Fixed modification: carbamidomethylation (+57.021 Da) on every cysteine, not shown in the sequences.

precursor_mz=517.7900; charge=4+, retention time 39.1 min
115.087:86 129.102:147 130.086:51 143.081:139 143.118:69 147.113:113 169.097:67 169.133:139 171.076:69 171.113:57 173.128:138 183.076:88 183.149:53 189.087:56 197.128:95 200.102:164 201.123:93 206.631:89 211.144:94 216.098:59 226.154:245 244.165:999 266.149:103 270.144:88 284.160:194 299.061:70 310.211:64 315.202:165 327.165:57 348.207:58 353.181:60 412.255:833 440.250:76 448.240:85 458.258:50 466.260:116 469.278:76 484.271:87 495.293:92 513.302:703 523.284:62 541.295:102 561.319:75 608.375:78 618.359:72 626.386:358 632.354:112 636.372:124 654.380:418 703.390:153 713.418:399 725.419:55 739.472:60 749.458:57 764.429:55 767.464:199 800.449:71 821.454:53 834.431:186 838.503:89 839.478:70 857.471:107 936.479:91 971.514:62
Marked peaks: 147.113 y1 +K; 244.165 y2 +P; 315.202 y3 +A; 412.255 y4 +P; 206.631 y4^2+; 513.302 y5 +T; 626.386 y6 +I; 713.418 y7 +S; 800.449 y8 +S; 857.471 y9 +G; 971.514 y10 +N; 211.144 b2 +LP; 310.211 b3 +V; 484.271 b5 +SS; 654.380 b7 +LG; 767.464 b8 +L; 838.503 b9 +A; 129.102 y1-H2O; 130.086 y1-NH3; 226.154 y2-H2O; 495.293 y5-H2O; 608.375 y6-H2O; 348.207 y7-H2O^2+; 466.260 b5-H2O; 636.372 b7-H2O; 749.458 b8-H2O; 183.149 a2; 739.472 a8; 115.087 internal AA-CO; 143.081 internal AA; 143.118 internal LG-CO; 169.097 internal PA; 169.133 internal PV-CO; 171.076 internal ST-H2O; 171.113 internal LG; 173.128 internal SL-CO; 189.087 internal ST; 197.128 internal PV; 201.123 internal SL; 216.098 internal TN; 266.149 internal PAP; 270.144 internal TPA; 284.160 internal PVS; 541.295 internal PVSSLG
Potential peptides:
* LPVSSLGLAASTNGSSITPAPK	fairly high, 90%
Molecular formula: C90H154N24O31; Precursor error: +4.7 ppm; Bond coverage: 16 of 21; Source protein: AT-rich interactive domain-containing protein 3A (ARID3A, Q99856); Protein positions: 375-396; Protein's organism: Homo sapiens; Stretches of unproven order: L1-P2, L6-G7, A10-T12

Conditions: The analysed material came from Homo sapiens. Cleavage enzyme: trypsin. Note that fragmentation was by HCD.